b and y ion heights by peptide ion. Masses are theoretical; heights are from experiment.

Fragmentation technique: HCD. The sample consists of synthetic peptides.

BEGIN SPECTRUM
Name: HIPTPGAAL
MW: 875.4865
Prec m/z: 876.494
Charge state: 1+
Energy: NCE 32
m/e,rel_int %,Annotation
251.1503,24,b2+
331.1976,2,y4+
428.2504,100,y5+
449.2507,7,b4+
529.2980,5,y6+
626.3508,43,y7+
739.4349,4,y8+
745.3992,3,b8+
END SPECTRUM

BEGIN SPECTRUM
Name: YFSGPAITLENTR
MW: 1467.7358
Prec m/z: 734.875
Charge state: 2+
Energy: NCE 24
m/e,rel_int %,Annotation
175.1190,2,y1+
276.1666,3,y2+
311.1390,53,b2+
390.2096,9,y3+
398.1711,18,b3+
455.1925,6,b4+
507.7826,36,y9++
519.2521,15,y4+
536.2933,16,y10++
579.8093,31,y11++
623.2824,7,b6+
632.3362,19,y5+
653.3435,13,y12++
733.3839,100,y6+
736.3665,15,b7+
837.4141,2,b8+
846.4680,24,y7+
917.5051,7,y8+
1014.5579,41,y9+
1071.5793,28,y10+
1158.6113,68,y11+
1305.6797,2,y12+
END SPECTRUM

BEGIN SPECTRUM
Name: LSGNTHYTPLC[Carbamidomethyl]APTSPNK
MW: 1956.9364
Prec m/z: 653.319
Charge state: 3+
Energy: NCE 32
m/e,rel_int %,Annotation
147.1128,5,y1+
201.1234,15,b2+
261.1557,4,y2+
322.1741,30,y6++
357.6927,3,y7++
358.2085,43,y3+
372.1878,1,b4+
437.7063,5,b8++
445.2405,21,y4+
473.2354,1,b5+
486.2327,12,b9++
542.7747,12,b10++
546.2882,12,y5+
610.2944,7,b6+
622.7900,3,b11++
643.3409,100,y6+
714.3781,32,y7+
773.3577,9,b7+
874.4053,68,b8+
879.4174,7,y16++
922.9334,11,y17++
971.4581,6,b9+
987.4928,5,y9+
1084.5455,28,y10+
1185.5933,5,y11+
1244.5729,2,b11+
1315.6100,3,b12+
1348.6566,4,y12+
END SPECTRUM

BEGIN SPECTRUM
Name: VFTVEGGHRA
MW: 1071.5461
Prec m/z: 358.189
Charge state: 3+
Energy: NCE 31
m/e,rel_int %,Annotation
192.1111,3,y3++
220.6219,2,y4++
246.1561,6,y2+
247.1441,4,b2+
313.6539,2,y6++
363.1881,2,y7++
383.2150,5,y3+
440.2365,7,y4+
497.2579,63,y5+
626.3005,100,y6+
725.3689,29,y7+
826.4166,8,y8+
827.4046,2,b8+
END SPECTRUM

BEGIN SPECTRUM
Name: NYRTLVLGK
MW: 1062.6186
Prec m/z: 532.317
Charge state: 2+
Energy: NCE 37
m/e,rel_int %,Annotation
147.1128,81,y1+
204.1343,84,y2+
317.2183,30,y3+
324.6768,4,b5++
416.2867,7,y4+
434.2146,10,b3+
529.3708,7,y5+
535.2623,15,b4+
648.3464,49,b5+
747.4148,100,b6+
786.5196,33,y7+
860.4988,36,b7+
917.5203,31,b8+
END SPECTRUM

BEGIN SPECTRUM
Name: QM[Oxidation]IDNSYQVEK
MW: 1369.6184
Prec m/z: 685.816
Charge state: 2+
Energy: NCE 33
m/e,rel_int %,Annotation
147.1128,46,y1+
276.1013,40,b2+
276.1554,59,y2+
375.2238,56,y3+
389.1853,4,b3+
503.2824,30,y4+
666.3457,27,y5+
705.2872,4,b6+
753.3777,39,y6+
867.4207,53,y7+
982.4476,100,y8+
996.4091,3,b8+
1095.5317,69,y9+
1224.5201,3,b10+
1242.5671,4,y10+
END SPECTRUM

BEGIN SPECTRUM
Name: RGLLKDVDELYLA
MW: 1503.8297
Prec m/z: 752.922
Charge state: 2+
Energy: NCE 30
m/e,rel_int %,Annotation
203.1390,36,y2+
327.2139,2,b3+
366.2024,8,y3+
391.7478,4,b7++
440.2980,17,b4+
449.2613,19,b8++
513.7825,23,b9++
568.3929,15,b5+
570.3246,81,b10++
651.8563,100,b11++
683.4199,24,b6+
708.3983,31,b12++
782.4883,23,b7+
897.5153,24,b8+
1026.5579,29,b9+
1139.6418,42,b10+
1302.7052,32,b11+
END SPECTRUM

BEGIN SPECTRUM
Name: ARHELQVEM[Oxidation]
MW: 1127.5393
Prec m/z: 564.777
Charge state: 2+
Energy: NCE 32
m/e,rel_int %,Annotation
166.0532,97,y1+
228.1455,9,b2+
247.6271,4,b4++
295.0958,22,y2+
304.1692,8,b5++
365.2044,8,b3+
368.1985,84,b6++
394.1642,11,y3+
417.7327,23,b7++
482.2540,14,b8++
494.2470,33,b4+
522.2228,3,y4+
607.3311,53,b5+
635.3069,2,y5+
735.3896,100,b6+
834.4581,47,b7+
963.5007,41,b8+
END SPECTRUM